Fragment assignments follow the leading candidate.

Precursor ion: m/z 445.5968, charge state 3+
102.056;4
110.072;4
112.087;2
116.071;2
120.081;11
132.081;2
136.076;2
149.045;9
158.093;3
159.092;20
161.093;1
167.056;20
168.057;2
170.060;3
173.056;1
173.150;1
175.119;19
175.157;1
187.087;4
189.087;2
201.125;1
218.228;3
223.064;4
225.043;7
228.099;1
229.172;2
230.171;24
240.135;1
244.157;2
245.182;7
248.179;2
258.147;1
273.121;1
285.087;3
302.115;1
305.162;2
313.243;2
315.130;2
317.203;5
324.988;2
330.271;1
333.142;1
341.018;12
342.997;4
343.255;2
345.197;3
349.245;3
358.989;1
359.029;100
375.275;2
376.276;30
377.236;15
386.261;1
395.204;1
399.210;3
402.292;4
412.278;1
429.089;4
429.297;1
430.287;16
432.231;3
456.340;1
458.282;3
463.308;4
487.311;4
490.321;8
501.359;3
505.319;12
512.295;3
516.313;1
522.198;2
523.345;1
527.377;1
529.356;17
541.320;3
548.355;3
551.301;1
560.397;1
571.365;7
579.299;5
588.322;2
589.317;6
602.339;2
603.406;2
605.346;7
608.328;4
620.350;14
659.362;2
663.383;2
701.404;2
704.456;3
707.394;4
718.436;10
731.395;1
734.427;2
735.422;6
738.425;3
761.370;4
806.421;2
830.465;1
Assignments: y1 = 376.28, intact tag = 230.17, W immonium = 159.09, b3 = 529.36, b2 = 430.29, y3 = 620.35, y2 = 505.32, b1 = 317.20, E immonium = 102.06, a2 = 402.29, y2-H2O = 487.31, a3 = 501.36, y3-H2O = 602.34, y2-H2O(2+) = 244.16, y4 = 806.42, b5 = 830.47, b2-H2O = 412.28, y4-NH3(2+) = 395.20
Hits:
1. [TMT6plex]-SIVWDEK[TMT6plex] (0.99)
Modified residues: a TMT 6/10/11-plex tag on the N-terminus and a TMT 6/10/11-plex tag on K7; Molecular formula: C56[13C]8H101N11[15N]2O17; Precursor mass error: +2.9 ppm; Share of listed intensity explained: 29%; Cleavages seen: 6 of 6; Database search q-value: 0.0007; Precursor neutral mass: 1333.769 Da; Order not shown by the fragments: none
Likely co-fragmented peptide: [TMT6plex]-DSFPFLSHR [z=3] - y1 = 175.12, y3 = 399.21, b2 = 432.23, y4 = 512.30, b3 = 579.30, y5 = 659.36

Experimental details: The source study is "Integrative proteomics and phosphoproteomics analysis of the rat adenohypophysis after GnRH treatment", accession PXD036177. Sample species: Rattus norvegicus. Experimental condition: material: adenohypophysis; multiplexed conditions: negative control and GnRH (gonadorelin) treated. Cleavage enzyme: trypsin. Measured on Q Exactive HF (HCD).